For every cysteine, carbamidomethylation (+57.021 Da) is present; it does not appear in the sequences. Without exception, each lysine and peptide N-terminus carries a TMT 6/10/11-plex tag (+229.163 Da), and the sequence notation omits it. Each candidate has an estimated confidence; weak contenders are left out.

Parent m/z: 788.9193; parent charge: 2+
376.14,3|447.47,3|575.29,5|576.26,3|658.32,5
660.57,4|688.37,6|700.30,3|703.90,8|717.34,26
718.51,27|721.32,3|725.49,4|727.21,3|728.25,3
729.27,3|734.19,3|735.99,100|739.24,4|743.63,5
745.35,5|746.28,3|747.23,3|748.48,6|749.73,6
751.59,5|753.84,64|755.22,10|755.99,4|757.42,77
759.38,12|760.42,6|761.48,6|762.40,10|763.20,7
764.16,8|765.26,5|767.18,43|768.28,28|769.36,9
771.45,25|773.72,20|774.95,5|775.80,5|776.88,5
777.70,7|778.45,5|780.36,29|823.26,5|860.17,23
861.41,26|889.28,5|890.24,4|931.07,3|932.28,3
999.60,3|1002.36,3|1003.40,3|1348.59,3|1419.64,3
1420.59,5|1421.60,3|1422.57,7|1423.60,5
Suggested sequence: GCQLGDAGTVTLR (confidence 90%)
PTMs: only the fixed ones
Theoretical neutral mass: 1575.8242 Da
Explained intensity: 11%
Bond coverage: 4 of 12
Protein's organism: Homo sapiens
Precursor neutral mass: 1575.824 Da
Order not shown by the fragments: G1-Q3, A7-R13
Peak labels: 575.29 [b3]; 688.37 [b4]; 700.30 [y7-NH3]; 717.34 [y7 or a5]; 727.21 [b5-H2O]; 745.35 [b5]; 860.17 [b6]; 889.28 [y9]; 890.24 [y9 isotope]; 1002.36 [y10]

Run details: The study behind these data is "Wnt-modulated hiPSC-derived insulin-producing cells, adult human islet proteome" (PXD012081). Source species: Homo sapiens. Sample conditions: run type: fraction series; material: hiPSC-derived pancreatic endocrine cells and adult pancreatic islets (mixed in TMT pool); extract: basic pH reversed-phase peptide fraction. Proteins were cut into peptides with trypsin. Instrument = Orbitrap Fusion; fragmentation = CID. Expect fragment mass errors of up to 0.5 m/z.